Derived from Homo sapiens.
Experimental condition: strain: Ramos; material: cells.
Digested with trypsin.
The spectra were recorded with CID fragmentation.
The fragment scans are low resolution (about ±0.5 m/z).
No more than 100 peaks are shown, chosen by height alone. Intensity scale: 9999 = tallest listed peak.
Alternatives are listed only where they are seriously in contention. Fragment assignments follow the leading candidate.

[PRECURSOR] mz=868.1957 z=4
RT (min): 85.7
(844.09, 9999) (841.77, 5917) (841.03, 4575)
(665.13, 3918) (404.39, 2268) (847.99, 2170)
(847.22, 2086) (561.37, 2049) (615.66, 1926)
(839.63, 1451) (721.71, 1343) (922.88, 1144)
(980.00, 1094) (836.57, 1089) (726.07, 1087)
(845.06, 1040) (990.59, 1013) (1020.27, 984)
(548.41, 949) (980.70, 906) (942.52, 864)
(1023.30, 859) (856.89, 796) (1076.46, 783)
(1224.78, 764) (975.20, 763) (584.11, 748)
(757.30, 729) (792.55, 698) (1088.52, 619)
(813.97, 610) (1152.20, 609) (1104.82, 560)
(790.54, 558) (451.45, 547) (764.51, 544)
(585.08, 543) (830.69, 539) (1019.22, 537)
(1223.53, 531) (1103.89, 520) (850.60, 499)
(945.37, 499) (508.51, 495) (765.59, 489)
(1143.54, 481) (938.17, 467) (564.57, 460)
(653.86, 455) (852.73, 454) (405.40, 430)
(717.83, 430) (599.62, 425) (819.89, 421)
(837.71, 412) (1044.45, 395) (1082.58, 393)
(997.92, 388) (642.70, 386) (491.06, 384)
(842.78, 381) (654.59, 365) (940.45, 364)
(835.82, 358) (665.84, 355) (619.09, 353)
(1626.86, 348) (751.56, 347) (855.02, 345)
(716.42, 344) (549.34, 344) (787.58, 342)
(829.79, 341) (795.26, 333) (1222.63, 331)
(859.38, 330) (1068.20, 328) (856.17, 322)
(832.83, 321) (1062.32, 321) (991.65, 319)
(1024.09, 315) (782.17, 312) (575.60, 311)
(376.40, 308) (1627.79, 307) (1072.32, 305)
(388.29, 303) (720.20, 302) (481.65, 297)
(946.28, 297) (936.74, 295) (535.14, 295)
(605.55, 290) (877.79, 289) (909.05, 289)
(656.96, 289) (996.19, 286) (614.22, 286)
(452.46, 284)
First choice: none found
Neutral mass: 3468.754 Da